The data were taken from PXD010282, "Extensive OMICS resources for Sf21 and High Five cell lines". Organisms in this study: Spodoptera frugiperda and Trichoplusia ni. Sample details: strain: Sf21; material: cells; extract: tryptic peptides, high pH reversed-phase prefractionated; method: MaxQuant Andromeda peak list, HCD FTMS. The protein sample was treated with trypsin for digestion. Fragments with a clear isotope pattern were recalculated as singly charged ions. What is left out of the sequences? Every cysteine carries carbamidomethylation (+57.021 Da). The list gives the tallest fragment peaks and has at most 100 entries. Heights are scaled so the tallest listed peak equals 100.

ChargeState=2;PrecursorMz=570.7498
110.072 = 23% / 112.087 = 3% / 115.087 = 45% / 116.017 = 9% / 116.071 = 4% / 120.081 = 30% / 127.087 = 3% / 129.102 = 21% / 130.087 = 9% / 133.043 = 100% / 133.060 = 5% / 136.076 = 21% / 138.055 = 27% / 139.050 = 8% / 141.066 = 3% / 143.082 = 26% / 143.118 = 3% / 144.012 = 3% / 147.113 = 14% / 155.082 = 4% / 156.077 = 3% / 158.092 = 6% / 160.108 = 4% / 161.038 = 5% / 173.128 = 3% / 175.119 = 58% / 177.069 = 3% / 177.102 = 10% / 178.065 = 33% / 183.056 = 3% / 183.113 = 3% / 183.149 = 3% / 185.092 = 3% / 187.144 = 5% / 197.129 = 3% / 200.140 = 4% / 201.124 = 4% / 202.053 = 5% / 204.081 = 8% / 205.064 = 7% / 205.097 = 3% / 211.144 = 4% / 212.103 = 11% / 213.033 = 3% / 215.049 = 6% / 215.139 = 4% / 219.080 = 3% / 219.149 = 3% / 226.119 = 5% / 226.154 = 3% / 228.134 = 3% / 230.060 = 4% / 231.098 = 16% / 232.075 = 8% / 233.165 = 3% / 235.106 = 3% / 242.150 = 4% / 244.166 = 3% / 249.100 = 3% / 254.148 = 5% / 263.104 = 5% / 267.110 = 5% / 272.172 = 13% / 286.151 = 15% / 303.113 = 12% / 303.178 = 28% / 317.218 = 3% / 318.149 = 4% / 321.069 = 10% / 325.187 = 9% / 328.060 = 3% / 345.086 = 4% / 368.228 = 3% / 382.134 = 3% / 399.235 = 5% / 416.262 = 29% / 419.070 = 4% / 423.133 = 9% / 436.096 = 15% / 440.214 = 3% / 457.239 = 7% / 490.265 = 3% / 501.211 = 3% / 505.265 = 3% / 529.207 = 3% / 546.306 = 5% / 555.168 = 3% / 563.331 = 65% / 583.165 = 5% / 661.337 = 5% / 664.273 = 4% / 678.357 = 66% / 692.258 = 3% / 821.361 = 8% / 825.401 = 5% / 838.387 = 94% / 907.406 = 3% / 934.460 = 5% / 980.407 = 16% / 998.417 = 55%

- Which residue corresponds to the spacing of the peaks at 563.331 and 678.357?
  A difference of 115.026 is observed; it matches aspartate (D), residue mass 115.027.

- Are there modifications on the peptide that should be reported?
  None.

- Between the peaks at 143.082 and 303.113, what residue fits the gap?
  With a residue mass of 160.031, cysteine (C) with carbamidomethylation matches the gap of 160.031.

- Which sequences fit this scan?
  AACCDFLQR - 99%

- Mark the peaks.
  C(cam) immonium = 133.04; y6+ = 838.39; y5+ = 678.36; y4+ = 563.33; y1+ = 175.12; y7+ = 998.42; a2+ = 115.09; F immonium = 120.08; y3+ = 416.26; y2+ = 303.18; b2+ = 143.08; y7-H2O+ = 980.41; int. CCD = 436.10; y2-NH3+ = 286.15; b3+ = 303.11; int. CC = 321.07; int. CDF = 423.13; int. AC = 232.08; int. AC-CO = 204.08; y6-NH3+ = 821.36; y1-NH3+ = 158.09; y3-NH3+ = 399.24; y4-NH3+ = 546.31; int. CCDF = 583.17; y5-NH3+ = 661.34; int. DF = 263.10; int. LQ = 242.15; R-NH3 immonium = 112.09; int. DF-CO = 235.11